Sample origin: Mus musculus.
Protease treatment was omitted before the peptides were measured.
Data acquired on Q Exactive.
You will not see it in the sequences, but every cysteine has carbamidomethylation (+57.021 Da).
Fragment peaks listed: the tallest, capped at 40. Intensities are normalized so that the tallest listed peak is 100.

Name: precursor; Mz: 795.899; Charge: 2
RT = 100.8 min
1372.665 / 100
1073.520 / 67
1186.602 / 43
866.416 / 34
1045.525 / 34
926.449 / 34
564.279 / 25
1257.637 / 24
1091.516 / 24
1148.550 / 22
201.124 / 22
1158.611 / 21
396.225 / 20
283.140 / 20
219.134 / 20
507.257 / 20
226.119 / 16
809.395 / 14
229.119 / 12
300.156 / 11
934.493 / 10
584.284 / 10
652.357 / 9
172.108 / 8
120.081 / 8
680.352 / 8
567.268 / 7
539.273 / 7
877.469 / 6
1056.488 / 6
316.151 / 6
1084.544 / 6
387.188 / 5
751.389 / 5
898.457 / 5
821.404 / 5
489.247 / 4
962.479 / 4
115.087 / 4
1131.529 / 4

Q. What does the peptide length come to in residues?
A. Its length is 15 residues.

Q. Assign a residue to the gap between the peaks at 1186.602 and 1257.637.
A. That is a gap of 71.035, so it matches alanine (A) (residue mass 71.037).

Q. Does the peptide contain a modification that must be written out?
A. Yes. To report: cyclisation to pyroglutamate on the N-terminus.

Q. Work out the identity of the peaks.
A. y2 (219.134); y10 (1084.544); b5 (507.257); b6 (564.279); b9 (926.449); b10 (1073.520); b11 (1186.602); b12 (1257.637); b13 (1372.665); y2-H2O (201.124); y3-H2O (316.151); y4-H2O (387.188); b5-H2O (489.247); b10-NH3 (1056.488); a9 (898.457); a10 (1045.525); a11 (1158.611); internal PQ (226.119); internal DL (229.119); internal GPQ (283.140); internal IAD (300.156); internal LGPQ (396.225); imm F (120.081)

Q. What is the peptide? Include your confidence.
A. [Gln->pyro-Glu]-QLGPQGPQHFIADLS - high

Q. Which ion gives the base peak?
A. The m/z 1372.665 peak is b13, meaning the first 13 residues (QLGPQGPQHFIAD), charge 1+.

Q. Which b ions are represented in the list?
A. b5, b6, b9, b10, b11, b12 and b13.

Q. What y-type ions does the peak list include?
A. y2 and y10.

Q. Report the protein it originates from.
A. Gastrin (Gast, P48757), residues 59 to 73.